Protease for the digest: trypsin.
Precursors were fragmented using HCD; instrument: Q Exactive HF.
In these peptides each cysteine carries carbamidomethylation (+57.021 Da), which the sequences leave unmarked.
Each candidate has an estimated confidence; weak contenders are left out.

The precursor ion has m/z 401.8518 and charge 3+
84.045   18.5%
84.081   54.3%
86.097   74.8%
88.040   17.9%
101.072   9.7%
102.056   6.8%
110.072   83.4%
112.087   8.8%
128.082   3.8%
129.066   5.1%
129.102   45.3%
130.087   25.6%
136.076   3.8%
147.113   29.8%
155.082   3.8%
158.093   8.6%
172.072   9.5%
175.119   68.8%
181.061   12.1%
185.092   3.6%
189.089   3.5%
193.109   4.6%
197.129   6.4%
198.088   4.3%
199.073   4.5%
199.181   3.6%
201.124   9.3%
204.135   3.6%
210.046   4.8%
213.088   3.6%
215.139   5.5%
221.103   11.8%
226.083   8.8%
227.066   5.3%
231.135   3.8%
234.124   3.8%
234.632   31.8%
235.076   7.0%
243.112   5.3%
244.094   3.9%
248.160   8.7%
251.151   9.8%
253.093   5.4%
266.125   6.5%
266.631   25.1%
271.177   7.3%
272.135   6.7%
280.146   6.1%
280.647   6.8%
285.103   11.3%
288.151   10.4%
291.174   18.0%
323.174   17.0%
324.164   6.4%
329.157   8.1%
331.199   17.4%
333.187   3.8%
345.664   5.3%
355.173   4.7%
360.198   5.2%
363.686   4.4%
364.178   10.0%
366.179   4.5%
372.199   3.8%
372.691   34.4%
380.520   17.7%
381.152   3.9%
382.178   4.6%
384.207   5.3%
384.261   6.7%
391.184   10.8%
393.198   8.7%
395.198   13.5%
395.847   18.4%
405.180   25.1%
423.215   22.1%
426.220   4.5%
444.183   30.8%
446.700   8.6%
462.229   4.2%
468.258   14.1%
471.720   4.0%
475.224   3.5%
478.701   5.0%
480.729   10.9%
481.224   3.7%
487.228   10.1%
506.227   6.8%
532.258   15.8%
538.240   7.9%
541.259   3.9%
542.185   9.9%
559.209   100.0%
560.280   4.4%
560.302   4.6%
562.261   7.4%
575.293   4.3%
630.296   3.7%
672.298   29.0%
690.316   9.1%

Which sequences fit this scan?
RDGDDLHM[Oxidation]TK
ID confidence: high, 99%

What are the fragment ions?
b_5: 559.209
immonium H: 110.072
immonium L/I: 86.097
immonium K-17: 84.081
y_1-18: 129.102
y_4-64^2: 234.632
b_4: 444.183
y_1: 147.113
b_6: 672.298
y_1-17: 130.087
y_4^2: 266.631
b_7^2: 405.180
p-18^3: 395.847
y_5-64^2: 291.174
immonium D: 88.040
p-64^3: 380.520
y_3-64: 331.199
y_5^2: 323.174
y_4: 532.258
y_4-64: 468.258
y_3: 395.198
internal HM[Oxidation]: 285.103
b_5-17: 542.185
internal LH: 251.151
immonium R-17: 112.087
y_2: 248.160
b_3: 329.157
b_2: 272.135
b_8^2: 478.701
internal DLH: 366.179
y_2-17: 231.135

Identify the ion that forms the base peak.
Peak at m/z 559.209, assigned b_5: the first 5 residues (RDGDD), charge 1+.

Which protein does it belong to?
DNaJ domain (Prokaryotic heat shock protein) (dnj-19, O16303, Caenorhabditis elegans), residues 289 to 298.